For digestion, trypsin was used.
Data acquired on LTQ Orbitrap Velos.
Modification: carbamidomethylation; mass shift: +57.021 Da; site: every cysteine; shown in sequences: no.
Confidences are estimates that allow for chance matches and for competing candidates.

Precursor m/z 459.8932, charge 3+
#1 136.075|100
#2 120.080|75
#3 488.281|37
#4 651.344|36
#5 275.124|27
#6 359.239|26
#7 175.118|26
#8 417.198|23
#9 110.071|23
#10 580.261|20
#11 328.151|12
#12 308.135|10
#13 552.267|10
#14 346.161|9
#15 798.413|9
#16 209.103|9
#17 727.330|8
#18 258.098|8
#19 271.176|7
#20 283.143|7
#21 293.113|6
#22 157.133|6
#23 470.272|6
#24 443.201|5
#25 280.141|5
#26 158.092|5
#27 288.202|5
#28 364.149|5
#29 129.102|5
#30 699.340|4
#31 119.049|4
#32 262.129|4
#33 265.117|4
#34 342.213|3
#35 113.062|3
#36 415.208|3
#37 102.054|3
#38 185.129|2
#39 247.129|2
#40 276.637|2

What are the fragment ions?
102.05 → immonium E
110.07 → immonium H
120.08 → immonium F
136.08 → immonium Y
157.13 → int(AI-CO)
158.09 → y1-NH3+
175.12 → y1+
185.13 → int(AI)
209.10 → b4++
247.13 → a2+
265.12 → int(YE-CO)
271.18 → y2-NH3+
275.12 → b2+
280.14 → int(HAA)
288.20 → y2+
293.11 → int(YE)
328.15 → b3-H2O+
342.21 → y3-NH3+
346.16 → b3+
359.24 → y3+
364.15 → int(YEA)
417.20 → b4+
443.20 → int(HAAY)
470.27 → y4-H2O+
488.28 → y4+
552.27 → a5+
580.26 → b5+
651.34 → y5+
727.33 → b6+
798.41 → y6+

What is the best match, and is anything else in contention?
HHAAYFYEAIR
P(correct): 99%

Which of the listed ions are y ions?
y1, y2, y3, y4, y5 and y6.

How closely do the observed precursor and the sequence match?
The theoretical value, m/z 459.8948, yields a relative error of -3.5 ppm.

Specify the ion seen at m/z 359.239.
m/z 359.239, ion y3+, the last 3 residues (AIR), charge 1+.